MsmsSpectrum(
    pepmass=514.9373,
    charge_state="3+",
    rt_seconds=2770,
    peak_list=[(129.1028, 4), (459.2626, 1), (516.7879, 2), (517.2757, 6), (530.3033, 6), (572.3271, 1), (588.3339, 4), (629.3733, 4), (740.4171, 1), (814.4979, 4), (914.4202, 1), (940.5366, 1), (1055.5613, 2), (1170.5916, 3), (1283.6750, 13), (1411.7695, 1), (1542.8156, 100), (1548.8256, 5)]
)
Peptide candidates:
* AQLAAENSEVAQGVR (prob. 60%)
Marked peaks: 459.2626 = y_4; 530.3033 = y_5; 629.3733 = y_6; 740.4171 = y_7-H2O; 914.4202 = b_9

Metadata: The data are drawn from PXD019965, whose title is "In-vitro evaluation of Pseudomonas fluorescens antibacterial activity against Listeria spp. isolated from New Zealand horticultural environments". The sample is from Pseudomonas fluorescens. Experimental condition: material: cells; medium: BHI broth; time: 24 h growth; extract: whole-cell lysate, tryptic digest. Digestion enzyme: trypsin. The experiment used TripleTOF 6600 as its mass spectrometer.